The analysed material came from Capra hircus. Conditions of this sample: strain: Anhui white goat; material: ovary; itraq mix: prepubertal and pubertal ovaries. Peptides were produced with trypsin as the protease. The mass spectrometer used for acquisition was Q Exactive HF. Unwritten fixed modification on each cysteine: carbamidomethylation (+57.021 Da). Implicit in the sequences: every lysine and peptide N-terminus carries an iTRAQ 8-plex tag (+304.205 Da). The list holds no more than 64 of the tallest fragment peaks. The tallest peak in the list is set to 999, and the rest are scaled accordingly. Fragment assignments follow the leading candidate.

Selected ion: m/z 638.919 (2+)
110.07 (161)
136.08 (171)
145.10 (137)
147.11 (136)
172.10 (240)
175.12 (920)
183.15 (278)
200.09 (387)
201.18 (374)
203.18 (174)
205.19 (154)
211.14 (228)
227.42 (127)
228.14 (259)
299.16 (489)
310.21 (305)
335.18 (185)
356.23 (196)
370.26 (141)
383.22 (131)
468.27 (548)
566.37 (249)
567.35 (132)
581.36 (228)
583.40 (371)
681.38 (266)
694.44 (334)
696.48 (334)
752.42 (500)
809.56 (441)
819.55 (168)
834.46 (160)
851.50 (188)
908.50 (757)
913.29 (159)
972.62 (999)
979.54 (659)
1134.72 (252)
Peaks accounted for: y1+ = 175.12; b1+ = 468.27; y7+ = 809.56; y5+ = 583.40; b3+ = 694.44; y6+ = 696.48; internal-PIV = 310.21; y5-NH3+ = 566.37; b2+ = 581.36; y3-NH3+ = 356.23; immonium Y = 136.08
Peptide: YLLPIVVR, fairly high, 95%
Monoisotopic mass: 1275.8221 Da
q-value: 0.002
Stretches of unproven order: P4-V7